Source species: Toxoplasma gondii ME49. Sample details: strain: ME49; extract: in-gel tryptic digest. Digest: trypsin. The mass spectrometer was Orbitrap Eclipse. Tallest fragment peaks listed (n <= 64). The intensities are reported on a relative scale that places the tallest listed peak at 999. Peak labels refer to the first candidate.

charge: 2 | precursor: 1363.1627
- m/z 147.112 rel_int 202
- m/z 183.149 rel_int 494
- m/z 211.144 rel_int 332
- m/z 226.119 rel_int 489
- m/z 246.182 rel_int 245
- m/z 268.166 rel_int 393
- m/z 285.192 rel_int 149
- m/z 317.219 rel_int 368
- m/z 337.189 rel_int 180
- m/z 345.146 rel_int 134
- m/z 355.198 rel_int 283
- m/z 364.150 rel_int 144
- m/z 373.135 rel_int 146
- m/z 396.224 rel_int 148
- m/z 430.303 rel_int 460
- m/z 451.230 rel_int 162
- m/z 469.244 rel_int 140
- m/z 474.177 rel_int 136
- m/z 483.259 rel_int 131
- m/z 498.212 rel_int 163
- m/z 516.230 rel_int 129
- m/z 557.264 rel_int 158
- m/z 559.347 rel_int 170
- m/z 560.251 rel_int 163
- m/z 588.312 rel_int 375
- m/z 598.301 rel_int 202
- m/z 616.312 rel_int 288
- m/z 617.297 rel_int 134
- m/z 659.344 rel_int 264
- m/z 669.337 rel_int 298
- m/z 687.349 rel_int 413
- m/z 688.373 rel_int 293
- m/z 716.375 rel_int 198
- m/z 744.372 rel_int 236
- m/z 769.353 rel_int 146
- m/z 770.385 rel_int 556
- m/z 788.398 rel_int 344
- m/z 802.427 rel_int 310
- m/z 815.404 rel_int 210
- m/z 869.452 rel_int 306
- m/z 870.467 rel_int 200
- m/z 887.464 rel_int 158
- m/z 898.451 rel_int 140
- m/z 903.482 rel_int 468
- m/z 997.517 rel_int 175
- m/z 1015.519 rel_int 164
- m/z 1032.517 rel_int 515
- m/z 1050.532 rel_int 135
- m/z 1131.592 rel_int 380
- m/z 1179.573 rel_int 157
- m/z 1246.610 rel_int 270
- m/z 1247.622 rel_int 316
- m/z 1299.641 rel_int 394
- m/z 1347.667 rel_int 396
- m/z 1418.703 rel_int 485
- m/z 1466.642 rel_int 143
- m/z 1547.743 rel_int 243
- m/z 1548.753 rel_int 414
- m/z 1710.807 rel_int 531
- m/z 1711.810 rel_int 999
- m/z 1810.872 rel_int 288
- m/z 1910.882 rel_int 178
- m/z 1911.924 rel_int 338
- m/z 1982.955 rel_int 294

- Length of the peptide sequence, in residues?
  Residue count: 27.

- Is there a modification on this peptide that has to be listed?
  No, none to report.

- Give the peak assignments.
  147.112 (y1); 226.119 (b3); 246.182 (y2); 268.166 (int. PLG); 317.219 (y3); 355.198 (int. PLGS); 364.150 (int. YEA); 373.135 (int. NEE); 396.224 (b5); 430.303 (y4); 469.244 (int. PLGSGG); 483.259 (b6); 559.347 (y5); 716.375 (a9); 744.372 (b9); 802.427 (y7); 815.404 (b10); 898.451 (b11-H2O); 903.482 (y8); 997.517 (b12-H2O); 1015.519 (b12); 1032.517 (y9); 1131.592 (y10); 1246.610 (y11); 1247.622 (y11 M+1); 1347.667 (y12); 1418.703 (y13); 1547.743 (y14); 1548.753 (y14 M+1); 1710.807 (y15); 1711.810 (y15 M+1)

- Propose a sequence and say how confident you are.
  GAPLGSGGFATVYEATDVETNEELAVK
Assignment confidence: 0.98
Competing matches: none in contention

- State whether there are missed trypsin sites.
  No missed sites.

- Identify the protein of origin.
  Serine/threonine-protein kinase ROP18 (ROP18, Q2PAY2), residues 255 to 281.

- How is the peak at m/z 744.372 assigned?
  m/z 744.372 = b9; the first 9 residues (GAPLGSGGF), charge 1+.